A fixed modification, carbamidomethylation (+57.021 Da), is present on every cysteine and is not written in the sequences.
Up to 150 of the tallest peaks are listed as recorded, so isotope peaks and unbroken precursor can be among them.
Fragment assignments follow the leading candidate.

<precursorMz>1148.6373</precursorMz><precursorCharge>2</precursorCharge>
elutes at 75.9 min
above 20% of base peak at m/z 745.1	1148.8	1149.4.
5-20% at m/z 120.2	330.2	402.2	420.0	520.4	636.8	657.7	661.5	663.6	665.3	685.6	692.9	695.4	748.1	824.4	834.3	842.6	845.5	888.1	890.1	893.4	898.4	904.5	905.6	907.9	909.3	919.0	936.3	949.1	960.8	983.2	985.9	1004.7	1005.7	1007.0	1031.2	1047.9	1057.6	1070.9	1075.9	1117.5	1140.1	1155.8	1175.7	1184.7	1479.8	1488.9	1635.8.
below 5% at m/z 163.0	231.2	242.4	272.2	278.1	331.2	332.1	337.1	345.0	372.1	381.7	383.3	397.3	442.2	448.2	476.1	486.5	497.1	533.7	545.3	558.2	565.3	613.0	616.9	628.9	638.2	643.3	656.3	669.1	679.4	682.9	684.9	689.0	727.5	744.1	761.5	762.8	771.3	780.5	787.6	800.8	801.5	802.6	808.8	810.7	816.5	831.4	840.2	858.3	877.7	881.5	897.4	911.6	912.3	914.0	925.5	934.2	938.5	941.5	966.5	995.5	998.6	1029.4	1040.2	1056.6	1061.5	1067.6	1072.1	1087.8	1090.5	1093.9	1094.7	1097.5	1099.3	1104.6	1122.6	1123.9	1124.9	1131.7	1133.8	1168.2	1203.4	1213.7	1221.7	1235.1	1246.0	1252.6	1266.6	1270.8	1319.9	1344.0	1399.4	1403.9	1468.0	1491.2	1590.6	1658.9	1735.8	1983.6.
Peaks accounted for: 402.2: y4, 1221.7: y12, 1488.9: y15 +PGL, 745.1: y15²⁺, 1635.8: y16 +F, 661.5: b6, 905.6: b8 +FP, 1658.9: b16, 898.4: b17²⁺ +H, 1004.7: b19²⁺ +VI, 272.2: y3-NH3, 372.1: b3-H2O, 643.3: b6-H2O, 1057.6: b10-H2O, 520.4: a5, 780.5: a7, 1140.1: prec-H2O²⁺, 120.2: imm(F)
Possible identities:
#1 KFNSAIFPGLQGGPLMHVIAAK: 0.90
Modifications: none; Monoisotopic mass: 2295.2562 Da; Source protein: Serine hydroxymethyltransferase (glyA, A9VYW6); Residues: 262-283; Protein's organism: Methylorubrum extorquens; Neutral mass: 2295.260 Da

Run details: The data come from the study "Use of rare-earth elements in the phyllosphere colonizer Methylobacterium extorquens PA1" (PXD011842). Source species: Methylorubrum extorquens PA1. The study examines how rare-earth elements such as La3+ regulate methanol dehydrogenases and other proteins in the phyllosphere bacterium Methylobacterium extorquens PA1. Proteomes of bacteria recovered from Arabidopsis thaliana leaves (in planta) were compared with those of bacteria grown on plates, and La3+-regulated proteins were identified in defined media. Sample details: strain: PA1; material: bacterial cells. Peptides were produced with trypsin as the protease. MS2 spectra: HCD, acquired on Orbitrap Fusion. Fragment m/z values are accurate only to about 0.5.